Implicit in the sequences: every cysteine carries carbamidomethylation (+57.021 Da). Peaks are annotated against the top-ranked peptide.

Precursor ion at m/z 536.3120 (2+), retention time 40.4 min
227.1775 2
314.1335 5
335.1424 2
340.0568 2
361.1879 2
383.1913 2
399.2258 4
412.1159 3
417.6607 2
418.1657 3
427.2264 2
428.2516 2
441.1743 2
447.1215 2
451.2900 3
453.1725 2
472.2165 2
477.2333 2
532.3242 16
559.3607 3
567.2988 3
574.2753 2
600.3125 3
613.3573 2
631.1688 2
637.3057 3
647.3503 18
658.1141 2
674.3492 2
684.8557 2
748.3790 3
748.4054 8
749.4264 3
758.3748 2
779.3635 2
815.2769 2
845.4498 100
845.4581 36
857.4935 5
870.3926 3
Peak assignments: 532.3242 is y4, 647.3503 is y5, 748.4054 is y6, 845.4498 is y7, 227.1775 is b2, 314.1335 is internal PTD, 477.2333 is internal TDLF
Assignment: IIPTDLFPR, 90%
Calculated mass: 1070.6124 Da; Mass error: -2.8 ppm; Bonds covered: 4 of 8; Source protein: Circularly permuted ATP-grasp type 2 protein (CCNA_01674, A0A0H3C758); Observed mass: 1070.609 Da; Residues whose order the peaks leave open: L6-R9

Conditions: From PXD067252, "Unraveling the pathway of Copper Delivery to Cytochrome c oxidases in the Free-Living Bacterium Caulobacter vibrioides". Source species: Caulobacter vibrioides NA1000. The sample: strain: NA1000; material: whole cells. Cleaved with trypsin. Which instrument? timsTOF Pro.